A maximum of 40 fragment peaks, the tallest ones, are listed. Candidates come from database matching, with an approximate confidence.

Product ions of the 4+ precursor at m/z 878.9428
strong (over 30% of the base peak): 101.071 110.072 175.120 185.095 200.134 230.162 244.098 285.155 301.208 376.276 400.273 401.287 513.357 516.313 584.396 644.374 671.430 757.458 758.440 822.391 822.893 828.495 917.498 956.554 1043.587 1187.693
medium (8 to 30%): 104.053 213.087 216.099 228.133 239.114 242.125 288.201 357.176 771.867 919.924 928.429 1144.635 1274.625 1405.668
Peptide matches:
1. (tmt)-AVLASMDNENMHTPDIGGQGTTSQAIQDIIR: 0.99
Modifications: a TMT 6/10/11-plex tag on the N-terminus | Molecular formula: C143[13C]4H243N42[15N]O52S2 | Precursor mass error: +5.2 ppm | Backbone bonds with an ion: 21 of 30 | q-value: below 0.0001 | Protein: Isocitrate dehydrogenase [NAD] subunit gamma 1, mitochondrial (Idh3g, P70404)
Peak assignments: y(1) = 175.120, y(2) = 288.201, y(3) = 401.287, y(4) = 516.313, y(5) = 644.374, y(6) = 757.458, y(7) = 828.495, y(8) = 956.554, y(9) = 1043.587, y(10) = 1144.635, b(1) = 301.208, b(2) = 400.273, b(3) = 513.357, b(4) = 584.396, b(5) = 671.430, b(7) = 917.498, b(10) = 1274.625, b(11) = 1405.668, b(12)++ = 771.867, b(13)++ = 822.391, b(15)++ = 928.429, b(15)-NH3++ = 919.924, int. PD = 213.087, int. SQ = 216.099, int. IGG = 228.133, int. HT = 239.114, int. IQD = 357.176, imm. Q = 101.071, imm. M = 104.053, imm. H = 110.072, b(13)++ isotope = 822.893

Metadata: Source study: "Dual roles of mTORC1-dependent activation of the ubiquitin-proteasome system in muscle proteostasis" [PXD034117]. The sample analysed here came from Mus musculus. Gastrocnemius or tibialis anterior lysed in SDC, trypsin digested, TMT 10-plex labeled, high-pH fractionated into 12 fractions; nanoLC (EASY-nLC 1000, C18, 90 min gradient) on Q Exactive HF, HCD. Enzymatic digestion was performed using trypsin. The spectra were recorded on Q Exactive HF.